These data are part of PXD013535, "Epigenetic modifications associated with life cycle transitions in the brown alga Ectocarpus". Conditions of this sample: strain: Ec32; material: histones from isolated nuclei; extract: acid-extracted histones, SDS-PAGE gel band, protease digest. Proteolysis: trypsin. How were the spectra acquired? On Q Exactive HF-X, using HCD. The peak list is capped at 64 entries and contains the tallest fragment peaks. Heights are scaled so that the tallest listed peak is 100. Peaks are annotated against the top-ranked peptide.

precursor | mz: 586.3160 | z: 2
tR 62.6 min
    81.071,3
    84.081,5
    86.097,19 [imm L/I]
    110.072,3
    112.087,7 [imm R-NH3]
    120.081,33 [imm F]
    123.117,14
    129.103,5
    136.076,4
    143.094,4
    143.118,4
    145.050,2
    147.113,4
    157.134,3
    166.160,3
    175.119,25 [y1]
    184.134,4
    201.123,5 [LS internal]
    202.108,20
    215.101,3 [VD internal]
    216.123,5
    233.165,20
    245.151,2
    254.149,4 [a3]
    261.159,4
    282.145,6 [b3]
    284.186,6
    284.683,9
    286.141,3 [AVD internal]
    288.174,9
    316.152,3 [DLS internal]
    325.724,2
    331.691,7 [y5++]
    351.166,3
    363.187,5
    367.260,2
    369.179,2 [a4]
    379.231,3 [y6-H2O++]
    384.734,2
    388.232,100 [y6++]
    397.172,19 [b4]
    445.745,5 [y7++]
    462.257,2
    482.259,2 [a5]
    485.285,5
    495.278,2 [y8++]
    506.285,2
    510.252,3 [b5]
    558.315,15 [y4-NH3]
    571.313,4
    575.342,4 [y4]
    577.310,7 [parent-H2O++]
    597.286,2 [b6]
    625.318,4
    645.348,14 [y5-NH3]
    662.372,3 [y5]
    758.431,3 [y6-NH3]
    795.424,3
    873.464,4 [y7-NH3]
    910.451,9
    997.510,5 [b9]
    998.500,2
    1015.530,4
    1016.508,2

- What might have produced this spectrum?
  * [-17.0265]-QAVDLSPFRR	99%

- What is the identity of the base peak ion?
  The peak at m/z 388.232 comes from y6++, that is, the last 6 residues (LSPFRR), charge 2+.

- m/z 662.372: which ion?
  The m/z 662.372 peak is y5, meaning the last 5 residues (SPFRR), charge 1+.